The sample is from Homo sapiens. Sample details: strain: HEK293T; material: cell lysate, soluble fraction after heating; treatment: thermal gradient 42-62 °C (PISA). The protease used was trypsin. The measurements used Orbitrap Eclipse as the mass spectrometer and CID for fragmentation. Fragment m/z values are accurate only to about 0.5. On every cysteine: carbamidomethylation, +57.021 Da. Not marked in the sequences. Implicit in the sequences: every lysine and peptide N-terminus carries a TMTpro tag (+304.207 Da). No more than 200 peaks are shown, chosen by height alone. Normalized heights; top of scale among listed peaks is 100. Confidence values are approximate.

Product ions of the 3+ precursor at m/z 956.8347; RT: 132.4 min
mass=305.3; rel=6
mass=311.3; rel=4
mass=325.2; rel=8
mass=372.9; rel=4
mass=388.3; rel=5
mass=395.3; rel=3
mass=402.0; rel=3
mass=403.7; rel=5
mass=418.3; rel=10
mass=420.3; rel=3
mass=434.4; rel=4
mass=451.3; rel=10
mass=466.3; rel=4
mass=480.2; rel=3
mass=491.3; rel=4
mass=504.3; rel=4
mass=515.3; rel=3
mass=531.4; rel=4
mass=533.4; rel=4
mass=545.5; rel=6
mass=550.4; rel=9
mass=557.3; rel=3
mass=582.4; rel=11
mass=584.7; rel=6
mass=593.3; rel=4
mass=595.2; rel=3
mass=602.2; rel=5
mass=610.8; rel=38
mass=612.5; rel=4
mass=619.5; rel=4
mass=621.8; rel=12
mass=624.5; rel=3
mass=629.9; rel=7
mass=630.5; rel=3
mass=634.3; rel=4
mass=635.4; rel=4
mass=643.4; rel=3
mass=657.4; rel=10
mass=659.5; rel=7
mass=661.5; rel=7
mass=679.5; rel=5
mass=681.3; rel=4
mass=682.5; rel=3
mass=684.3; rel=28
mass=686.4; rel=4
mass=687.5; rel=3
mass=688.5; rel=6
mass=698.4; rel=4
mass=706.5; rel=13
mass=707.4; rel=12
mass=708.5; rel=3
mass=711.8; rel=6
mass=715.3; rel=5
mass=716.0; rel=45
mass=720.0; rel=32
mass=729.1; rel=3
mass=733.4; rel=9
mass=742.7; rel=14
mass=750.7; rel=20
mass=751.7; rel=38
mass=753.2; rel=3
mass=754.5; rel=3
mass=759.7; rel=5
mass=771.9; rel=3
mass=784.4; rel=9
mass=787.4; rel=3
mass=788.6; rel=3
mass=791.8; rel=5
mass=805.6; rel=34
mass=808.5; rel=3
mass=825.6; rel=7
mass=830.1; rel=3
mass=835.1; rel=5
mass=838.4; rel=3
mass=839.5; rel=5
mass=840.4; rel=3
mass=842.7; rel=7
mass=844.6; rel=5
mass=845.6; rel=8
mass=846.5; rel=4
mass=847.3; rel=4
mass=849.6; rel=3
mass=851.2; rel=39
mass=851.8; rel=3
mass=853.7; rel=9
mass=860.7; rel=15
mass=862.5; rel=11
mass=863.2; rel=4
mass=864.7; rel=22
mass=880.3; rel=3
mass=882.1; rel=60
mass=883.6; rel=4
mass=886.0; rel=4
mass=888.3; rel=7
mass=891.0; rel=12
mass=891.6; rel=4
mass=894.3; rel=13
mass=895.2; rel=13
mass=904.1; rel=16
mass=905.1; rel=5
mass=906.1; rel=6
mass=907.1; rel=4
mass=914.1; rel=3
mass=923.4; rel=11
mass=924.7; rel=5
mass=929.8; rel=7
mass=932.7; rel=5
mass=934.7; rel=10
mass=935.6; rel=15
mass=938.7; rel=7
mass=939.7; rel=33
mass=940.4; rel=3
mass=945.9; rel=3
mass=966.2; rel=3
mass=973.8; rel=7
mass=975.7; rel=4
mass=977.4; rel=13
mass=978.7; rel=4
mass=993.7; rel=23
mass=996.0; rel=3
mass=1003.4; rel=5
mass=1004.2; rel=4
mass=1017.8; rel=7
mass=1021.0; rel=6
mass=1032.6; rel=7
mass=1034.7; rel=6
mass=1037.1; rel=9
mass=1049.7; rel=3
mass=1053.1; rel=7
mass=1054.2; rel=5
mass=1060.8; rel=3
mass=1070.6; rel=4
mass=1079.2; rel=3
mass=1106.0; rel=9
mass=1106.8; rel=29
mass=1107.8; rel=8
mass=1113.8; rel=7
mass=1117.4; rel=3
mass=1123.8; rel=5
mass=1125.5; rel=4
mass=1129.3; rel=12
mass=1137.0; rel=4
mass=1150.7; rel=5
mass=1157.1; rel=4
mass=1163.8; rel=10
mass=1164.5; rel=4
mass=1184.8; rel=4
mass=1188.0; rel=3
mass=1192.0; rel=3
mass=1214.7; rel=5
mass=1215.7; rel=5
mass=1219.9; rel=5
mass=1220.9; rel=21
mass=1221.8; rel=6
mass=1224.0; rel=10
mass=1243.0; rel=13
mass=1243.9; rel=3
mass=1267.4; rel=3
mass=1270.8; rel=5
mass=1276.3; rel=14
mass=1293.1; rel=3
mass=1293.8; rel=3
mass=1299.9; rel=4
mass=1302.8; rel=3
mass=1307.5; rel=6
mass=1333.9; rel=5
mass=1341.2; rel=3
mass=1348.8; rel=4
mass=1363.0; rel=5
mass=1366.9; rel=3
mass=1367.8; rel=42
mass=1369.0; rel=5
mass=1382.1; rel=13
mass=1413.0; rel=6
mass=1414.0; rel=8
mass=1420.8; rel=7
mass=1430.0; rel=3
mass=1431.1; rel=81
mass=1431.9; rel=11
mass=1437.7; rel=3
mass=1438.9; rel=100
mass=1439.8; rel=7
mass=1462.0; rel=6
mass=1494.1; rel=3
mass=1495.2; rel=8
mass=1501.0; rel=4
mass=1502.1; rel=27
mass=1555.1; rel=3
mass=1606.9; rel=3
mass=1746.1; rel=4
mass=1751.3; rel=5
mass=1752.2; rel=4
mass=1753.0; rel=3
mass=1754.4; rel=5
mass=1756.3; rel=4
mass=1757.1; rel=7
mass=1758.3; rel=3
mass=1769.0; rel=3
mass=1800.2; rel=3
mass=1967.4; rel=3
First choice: DATNVGDEGGFAPNILENKEGL (prob. 99%)
Calculated mass: 2867.4798 Da; Intensity explained: 45%; Bond coverage: 13 of 21; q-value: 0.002; Source protein: Alpha-enolase (ENO1, P06733); Protein's organism: Homo sapiens; Precursor neutral mass: 2867.482 Da; Specificity: one end was not made by the enzyme; Stretches of unproven order: D1-N4, D7-G9, P13-N14, E20-L22
Annotation:
610.8: y8²⁺
684.3: b11²⁺
706.5: b4
716.0: y10²⁺
720.0: b12²⁺
742.7: y11-H2O²⁺
750.7: y4
751.7: y11²⁺
805.6: b5
853.7: y13²⁺
862.5: b6
864.7: y5
882.1: b15²⁺ or y14²⁺
975.7: y6-H2O
993.7: y6
1106.8: y7
1107.8: y7+i
1163.8: b9
1219.9: y8
1220.9: b10
1221.8: b10+i
1276.3: b19²⁺
1367.8: b11
1369.0: b11+i
1413.0: y10-H2O
1414.0: y10-NH3
1431.1: y10
1431.9: y10+i
1438.9: b12
1439.8: b12+i
1502.1: y11